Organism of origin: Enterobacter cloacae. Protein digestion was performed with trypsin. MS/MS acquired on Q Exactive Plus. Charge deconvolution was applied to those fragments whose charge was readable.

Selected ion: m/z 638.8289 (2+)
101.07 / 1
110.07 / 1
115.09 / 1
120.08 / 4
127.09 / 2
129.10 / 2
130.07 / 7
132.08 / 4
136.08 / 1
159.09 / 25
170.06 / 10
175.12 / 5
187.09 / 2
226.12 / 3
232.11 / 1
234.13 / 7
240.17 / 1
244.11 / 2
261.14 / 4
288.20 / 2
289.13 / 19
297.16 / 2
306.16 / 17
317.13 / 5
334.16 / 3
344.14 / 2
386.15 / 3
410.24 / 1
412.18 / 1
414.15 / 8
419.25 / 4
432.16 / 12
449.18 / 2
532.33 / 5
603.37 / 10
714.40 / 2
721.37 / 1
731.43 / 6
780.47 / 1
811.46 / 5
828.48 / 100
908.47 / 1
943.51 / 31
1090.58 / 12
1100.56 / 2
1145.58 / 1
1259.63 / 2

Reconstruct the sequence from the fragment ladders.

For the precursor at m/z 638.8289 in charge state 2+, the neutral mass is 1275.643 Da.

The y series goes from the C-terminus, and its starting value is water plus a proton (19.018):
y1 175.12: +156.10 = R
y2 288.20: +113.08 = L/I
y3 419.25: +131.05 = M
y4 532.33: +113.08 = L/I
y5 603.37: +71.04 = A
y6 731.43: +128.06 = Q
y7 828.48: +97.05 = P
y8 943.51: +115.03 = D
y9 1090.58: +147.07 = F
Between the last y ion and the whole peptide (MH+): 186.07 = W

b-ion ladder, read starting at the N-terminus, from a single proton (1.007):
b2 334.16: +333.15 = a gap that could be F + W
b3 449.18: +115.02 = D

Match: WFDPQALMLR, calculated mass 1275.643 Da. Caveat: nothing in these steps tells L from I.

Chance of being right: 99%
Peaks accounted for: 828.48 y7; 943.51 y8; 159.09 imm(W); 306.16 a2; 1090.58 y9; 603.37 y5; 731.43 y6; 175.12 y1; 532.33 y4; 811.46 y7-NH3; 419.25 y3; 120.08 imm(F); 226.12 int(PQ); 334.16 b2; 449.18 b3; 288.20 y2; 714.40 y6-NH3; 297.16 int(PQA); 101.07 imm(Q); 410.24 int(PQAL); 412.18 int(DPQA)